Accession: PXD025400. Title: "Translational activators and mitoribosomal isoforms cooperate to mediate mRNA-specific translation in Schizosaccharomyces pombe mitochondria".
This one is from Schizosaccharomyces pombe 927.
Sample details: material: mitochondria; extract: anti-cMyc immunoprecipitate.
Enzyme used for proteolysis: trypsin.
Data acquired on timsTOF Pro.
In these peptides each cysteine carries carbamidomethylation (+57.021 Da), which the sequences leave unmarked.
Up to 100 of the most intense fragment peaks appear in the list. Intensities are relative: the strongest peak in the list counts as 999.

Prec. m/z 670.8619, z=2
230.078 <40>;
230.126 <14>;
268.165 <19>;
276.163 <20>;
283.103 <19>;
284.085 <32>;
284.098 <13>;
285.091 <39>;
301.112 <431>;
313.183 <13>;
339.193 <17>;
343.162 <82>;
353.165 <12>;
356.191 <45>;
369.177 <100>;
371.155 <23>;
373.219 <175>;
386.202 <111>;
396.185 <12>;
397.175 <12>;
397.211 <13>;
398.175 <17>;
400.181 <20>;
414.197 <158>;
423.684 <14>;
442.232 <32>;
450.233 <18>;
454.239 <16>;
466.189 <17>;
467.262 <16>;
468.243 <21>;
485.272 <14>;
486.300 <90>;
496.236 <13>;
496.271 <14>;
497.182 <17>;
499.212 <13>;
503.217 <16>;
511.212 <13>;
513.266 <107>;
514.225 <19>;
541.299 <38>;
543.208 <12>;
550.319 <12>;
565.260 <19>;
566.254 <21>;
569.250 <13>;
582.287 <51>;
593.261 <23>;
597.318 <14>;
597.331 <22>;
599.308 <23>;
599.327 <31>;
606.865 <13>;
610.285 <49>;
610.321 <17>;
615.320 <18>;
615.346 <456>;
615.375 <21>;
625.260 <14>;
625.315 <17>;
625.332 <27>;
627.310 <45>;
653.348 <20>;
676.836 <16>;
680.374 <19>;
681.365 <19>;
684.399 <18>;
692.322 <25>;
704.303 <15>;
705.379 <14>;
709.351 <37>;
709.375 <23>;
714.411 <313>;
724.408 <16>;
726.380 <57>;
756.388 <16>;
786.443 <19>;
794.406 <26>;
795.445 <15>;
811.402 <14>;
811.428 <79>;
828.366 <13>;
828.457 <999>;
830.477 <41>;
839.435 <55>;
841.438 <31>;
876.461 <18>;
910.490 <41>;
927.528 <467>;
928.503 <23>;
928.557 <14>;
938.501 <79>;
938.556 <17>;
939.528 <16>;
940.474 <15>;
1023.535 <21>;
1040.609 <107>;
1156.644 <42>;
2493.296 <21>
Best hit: ANDLVNVELPTR
Estimated confidence: 0.99
Modified residues: none
Mass error: -0.2 ppm
Explained intensity: 72%
Backbone bonds with an ion: 8 of 11
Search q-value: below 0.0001
Protein match: Uncharacterized protein C962.01 (SPCC962.01, O14065)
Protein positions: 766-777
Protein's organism: Schizosaccharomyces pombe
Measured neutral mass: 1339.709 Da
Stretches of unproven order: A1-D3, T11-R12
Labelled peaks: 276.163 = y2 +TR | 373.219 = y3 +P | 486.300 = y4 +L | 615.346 = y5 +E | 714.411 = y6 +V | 828.457 = y7 +N | 927.528 = y8 +V | 1040.609 = y9 +L | 301.112 = b3 +AND | 414.197 = b4 +L | 513.266 = b5 +V | 627.310 = b6 +N | 726.380 = b7 +V | 356.191 = y3-17 | 597.331 = y5-18 | 811.428 = y7-17 | 910.490 = y8-17 | 283.103 = b3-18 | 284.085 = b3-17 | 396.185 = b4-18 | 397.175 = b4-17 | 496.236 = b5-17 | 610.285 = b6-17 | 709.351 = b7-17 | 386.202 = a4 | 485.272 = a5 | 230.078 = internal-ND | 343.162 = internal-NDL | 442.232 = internal-NDLV